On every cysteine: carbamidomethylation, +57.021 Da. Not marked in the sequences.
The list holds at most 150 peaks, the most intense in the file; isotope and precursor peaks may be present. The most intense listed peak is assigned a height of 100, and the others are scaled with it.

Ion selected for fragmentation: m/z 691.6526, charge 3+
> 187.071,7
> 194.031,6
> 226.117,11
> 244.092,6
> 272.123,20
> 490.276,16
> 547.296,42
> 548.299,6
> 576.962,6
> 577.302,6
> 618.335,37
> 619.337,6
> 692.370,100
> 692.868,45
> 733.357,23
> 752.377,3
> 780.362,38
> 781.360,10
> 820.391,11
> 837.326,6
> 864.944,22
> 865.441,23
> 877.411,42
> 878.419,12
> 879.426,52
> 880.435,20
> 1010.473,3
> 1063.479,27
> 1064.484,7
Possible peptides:
#1 ANTHLDGAVMGEGSDAGPFAR (highly likely, 85%)
Molecular formula: C86H133N27O31S; Precursor error: -1.1 ppm; Cleavages seen: 9 of 20; Stretches of unproven order: A1-A8, G11-E12, P18-R21
Peak identities: y4 490.276; y5 547.296; y6 618.335; y7 733.357; y8 820.391; y9 877.411; y11 1063.479; b8 780.362; b9 879.426; b10 1010.473; int(GE) 187.071; int(AGP) 226.117; int(DGA) 244.092; y5 iso1 548.299; y6 iso1 619.337; b8 iso1 781.360; y9 iso1 878.419; b9 iso1 880.435; y11 iso1 1064.484

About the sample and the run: The sample comes from Pseudomonas putida KT2440. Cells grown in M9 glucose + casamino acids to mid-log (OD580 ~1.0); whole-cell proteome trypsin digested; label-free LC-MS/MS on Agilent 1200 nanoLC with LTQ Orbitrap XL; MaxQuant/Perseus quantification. Sample details: strain: PaW85 (KT2440 isogenic); material: whole cells; genotype: rluA deletion; medium: M9 glucose + casamino acids; time: mid-log phase. Peptides were produced with trypsin as the protease. Instrument: LTQ Orbitrap XL.